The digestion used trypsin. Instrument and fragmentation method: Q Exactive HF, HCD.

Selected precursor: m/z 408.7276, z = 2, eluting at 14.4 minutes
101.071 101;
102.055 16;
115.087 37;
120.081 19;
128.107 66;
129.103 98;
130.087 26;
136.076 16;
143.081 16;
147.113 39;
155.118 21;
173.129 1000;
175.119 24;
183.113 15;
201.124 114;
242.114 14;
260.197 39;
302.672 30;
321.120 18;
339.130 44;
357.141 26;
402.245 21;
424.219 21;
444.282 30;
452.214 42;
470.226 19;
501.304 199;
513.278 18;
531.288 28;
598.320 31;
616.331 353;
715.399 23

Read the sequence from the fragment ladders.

With a charge of 2+, the precursor at m/z 408.7276 amounts to 815.441 Da as a neutral molecule.

y series, C-terminal end first, starting from the mass of water plus a proton (19.018):
y1 147.113: +128.095 = K
y2 260.197: +113.084 = L/I
y4 444.282: +184.085 = a gap (could be P + S, in either order)
y5 501.304: +57.022 = G
y6 616.331: +115.027 = D
y7 715.399: +99.068 = V
From the last y ion up to MH+: 101.05 = T

b ladder from the N-terminus, baseline proton = 1.007:
b2 201.124: +200.117 = a gap (could be L/I + S, or T + V, in either order)
b ion 470.226: +269.102 = residues not identified by this step
Last b ion to whole peptide (MH+, less water): 328.21 = residues not identified by this step

Between the cleavages of b 470.226 and y 444.282, by the precursor mass: 97.05 = P
Between the cleavages of b 470.226 and y 260.197, by the precursor mass: 87.03 = S

The spectrum matches TVDGPSLK, whose calculated mass is 815.439 Da. Telling L from I takes more than these masses.

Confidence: almost certain
Annotated peaks: y1 +K (147.113), y2 +L (260.197), y4 +PS (444.282), y5 +G (501.304), y6 +D (616.331), y7 +V (715.399), b2 +TV (201.124), b5 +DGP (470.226), y1-H2O (129.103), y1-NH3 (130.087), y6-H2O (598.320), b2-H2O (183.113), b5-H2O (452.214), a2 (173.129), int GPS (242.114), int DGPS (357.141)